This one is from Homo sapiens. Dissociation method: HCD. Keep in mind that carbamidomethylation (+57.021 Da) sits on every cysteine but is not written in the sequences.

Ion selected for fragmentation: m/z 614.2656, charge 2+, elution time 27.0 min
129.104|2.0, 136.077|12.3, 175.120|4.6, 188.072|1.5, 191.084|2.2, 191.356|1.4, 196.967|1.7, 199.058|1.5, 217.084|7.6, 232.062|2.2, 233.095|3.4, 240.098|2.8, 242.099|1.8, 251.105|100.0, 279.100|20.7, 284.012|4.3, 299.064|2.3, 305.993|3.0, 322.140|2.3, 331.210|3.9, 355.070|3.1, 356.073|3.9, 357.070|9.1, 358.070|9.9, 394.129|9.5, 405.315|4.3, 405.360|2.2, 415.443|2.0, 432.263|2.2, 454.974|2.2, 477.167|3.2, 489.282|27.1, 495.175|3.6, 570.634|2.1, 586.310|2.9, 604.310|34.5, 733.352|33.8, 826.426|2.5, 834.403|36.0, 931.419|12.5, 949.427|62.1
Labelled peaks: y1 175.12, y3 331.21, y4 432.26, y5 489.28, y6 604.31, y7 733.35, y8 834.40, y9 949.43, b2 279.10, b3 394.13, b4 495.18, y9-18 931.42, b4-18 477.17, a2 251.11, int(DT) 217.08, imm(Y) 136.08
Peptide matches:
* DYDTEDGTGVR (firm)
Chemical formula: C49H74N14O23
Cleavages seen: 8 of 10
Source protein: UDP-glucose 4-epimerase (GALE, Q14376)
Residues: 229-239